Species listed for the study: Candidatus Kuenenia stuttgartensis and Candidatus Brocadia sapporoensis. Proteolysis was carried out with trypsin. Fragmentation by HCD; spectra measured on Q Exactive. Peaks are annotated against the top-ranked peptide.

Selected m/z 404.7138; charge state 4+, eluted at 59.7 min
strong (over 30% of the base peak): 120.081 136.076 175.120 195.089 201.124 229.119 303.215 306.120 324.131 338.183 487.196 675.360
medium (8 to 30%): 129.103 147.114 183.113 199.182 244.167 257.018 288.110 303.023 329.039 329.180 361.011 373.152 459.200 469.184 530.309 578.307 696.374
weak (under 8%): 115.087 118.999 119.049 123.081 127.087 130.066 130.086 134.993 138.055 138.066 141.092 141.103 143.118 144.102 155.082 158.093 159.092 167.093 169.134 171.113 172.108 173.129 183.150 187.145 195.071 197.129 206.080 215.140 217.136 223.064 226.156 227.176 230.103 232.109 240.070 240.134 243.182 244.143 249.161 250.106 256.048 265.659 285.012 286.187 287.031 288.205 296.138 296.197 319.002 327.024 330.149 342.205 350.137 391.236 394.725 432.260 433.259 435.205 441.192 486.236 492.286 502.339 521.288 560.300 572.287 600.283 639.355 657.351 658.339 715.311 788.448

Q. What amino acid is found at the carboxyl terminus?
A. R = arginine.

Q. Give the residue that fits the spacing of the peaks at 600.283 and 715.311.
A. The gap is 115.028, which matches aspartate (D), residue mass 115.027.

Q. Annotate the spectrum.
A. y1+ (175.120) | y2+ (303.215) | y3+ (521.288) | y4+ (578.307) | y5+ (675.360) | y5++ (338.183) | y6+ (788.448) | y6++ (394.725) | b2+ (195.089) | b3+ (324.131) | b4+ (487.196) | b5+ (600.283) | b6+ (715.311) | y1-NH3+ (158.093) | y2-NH3+ (286.187) | y4-H2O+ (560.300) | y5-NH3+ (658.339) | b3-H2O+ (306.120) | b4-H2O+ (469.184) | a2+ (167.093) | a3+ (296.138) | a4+ (459.200) | a5+ (572.287) | internal-PG-CO (127.087) | internal-PG (155.082) | internal-LL-CO (199.182) | internal-LD-CO (201.124) | internal-LL (227.176) | internal-LD (229.119) | internal-LDL (342.205) | internal-GEY (350.137) | internal-PGW[Dioxidation] (373.152) | internal-LPGW[Dioxidation] (486.236) | immonium Y (136.076) | immonium W (159.092)

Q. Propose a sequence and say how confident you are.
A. HGEYLDLLPGW[Dioxidation]KR 90%

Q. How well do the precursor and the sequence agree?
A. The calculated m/z comes out at 404.7111, for an error of +6.6 ppm.

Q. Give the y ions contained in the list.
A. y1, y2, y3, y4, y5 and y6.